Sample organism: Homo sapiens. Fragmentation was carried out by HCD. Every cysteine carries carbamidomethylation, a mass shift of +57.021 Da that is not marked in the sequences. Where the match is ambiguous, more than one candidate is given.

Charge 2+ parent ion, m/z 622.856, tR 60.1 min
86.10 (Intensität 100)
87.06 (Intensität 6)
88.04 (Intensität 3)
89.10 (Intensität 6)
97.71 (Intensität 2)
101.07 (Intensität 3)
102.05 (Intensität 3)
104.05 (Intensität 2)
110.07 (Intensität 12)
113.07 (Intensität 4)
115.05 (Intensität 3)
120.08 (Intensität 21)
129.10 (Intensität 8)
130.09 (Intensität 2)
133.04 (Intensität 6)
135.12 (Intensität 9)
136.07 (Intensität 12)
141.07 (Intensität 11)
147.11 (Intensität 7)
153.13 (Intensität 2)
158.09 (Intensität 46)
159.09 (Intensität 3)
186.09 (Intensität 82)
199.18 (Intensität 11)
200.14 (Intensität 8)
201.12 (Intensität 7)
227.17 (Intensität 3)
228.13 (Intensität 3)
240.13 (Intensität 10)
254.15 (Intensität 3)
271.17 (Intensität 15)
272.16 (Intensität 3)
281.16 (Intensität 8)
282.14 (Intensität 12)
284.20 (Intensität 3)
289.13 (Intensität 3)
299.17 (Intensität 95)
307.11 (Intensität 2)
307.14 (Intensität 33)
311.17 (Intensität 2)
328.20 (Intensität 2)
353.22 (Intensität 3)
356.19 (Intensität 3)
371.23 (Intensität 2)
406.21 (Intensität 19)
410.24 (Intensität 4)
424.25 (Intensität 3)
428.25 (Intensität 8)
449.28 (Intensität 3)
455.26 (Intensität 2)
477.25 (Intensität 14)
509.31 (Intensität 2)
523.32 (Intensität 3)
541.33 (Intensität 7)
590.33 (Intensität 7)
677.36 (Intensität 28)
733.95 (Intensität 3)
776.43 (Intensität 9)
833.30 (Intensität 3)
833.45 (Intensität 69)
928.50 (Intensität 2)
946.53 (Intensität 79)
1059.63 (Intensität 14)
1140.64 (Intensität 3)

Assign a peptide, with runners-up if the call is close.
NAILGVSLAVCK
Confidence: confident
Close rivals: none

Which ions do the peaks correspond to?
86.10 L/I immonium
87.06 a1
129.10 y1-H2O
130.09 y1-NH3
133.04 C(cam) immonium
147.11 y1
158.09 a2
186.09 b2
199.18 internal-IL-CO
201.12 internal-SL
227.17 internal-IL
254.15 internal-SLA-H2O
271.17 a3
272.16 internal-SLA
281.16 b3-H2O
282.14 b3-NH3
284.20 internal-ILG
289.13 y2-H2O
299.17 b3
307.14 y2
371.23 internal-VSLA
406.21 y3
477.25 y4
590.33 y5
677.36 y6
776.43 y7
833.45 y8
946.53 y9
1059.63 y10

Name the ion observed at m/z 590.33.
m/z 590.33 is identified as y5, representing the last 5 residues (LAVCK), charge 1+.

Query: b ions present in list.
b2 and b3.

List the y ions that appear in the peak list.
y1, y2, y3, y4, y5, y6, y7, y8, y9 and y10.

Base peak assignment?
At m/z 86.10 the ion is L/I immonium, which denotes the immonium ion of leucine or isoleucine.